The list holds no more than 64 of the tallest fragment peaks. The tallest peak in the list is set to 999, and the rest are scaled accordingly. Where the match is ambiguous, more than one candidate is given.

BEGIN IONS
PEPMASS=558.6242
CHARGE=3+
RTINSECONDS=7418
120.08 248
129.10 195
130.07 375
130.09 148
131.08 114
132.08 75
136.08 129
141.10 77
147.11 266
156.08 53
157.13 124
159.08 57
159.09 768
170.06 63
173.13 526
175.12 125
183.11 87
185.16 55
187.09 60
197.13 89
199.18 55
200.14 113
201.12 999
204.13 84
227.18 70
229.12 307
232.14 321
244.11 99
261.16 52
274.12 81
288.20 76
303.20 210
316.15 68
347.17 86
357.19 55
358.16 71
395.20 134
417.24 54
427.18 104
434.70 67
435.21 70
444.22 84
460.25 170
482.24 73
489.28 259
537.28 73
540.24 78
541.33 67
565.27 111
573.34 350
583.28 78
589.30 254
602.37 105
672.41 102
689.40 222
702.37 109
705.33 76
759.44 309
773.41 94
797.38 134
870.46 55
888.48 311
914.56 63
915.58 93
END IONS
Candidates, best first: {"AILM[Oxidation]QEAQALGDEIR": "90%"}
Calculated mass: 1672.8454 Da
Mass error: +3.2 ppm
Explained intensity: 8%
Bond coverage: 6 of 14
Protein match: Isoform a of Histidine--tRNA ligase (hars-1, P34183-2)
Position in protein: 11-25
Precursor neutral mass: 1672.851 Da
Marked peaks:
157.13	a2
175.12	y1
288.20	y2
417.24	y3
589.30	y5
702.37	y6
773.41	y7

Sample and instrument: The study covers Caenorhabditis elegans and Homo sapiens. The digestion used trypsin. Fragmentation was carried out by HCD, with Q Exactive HF as the instrument.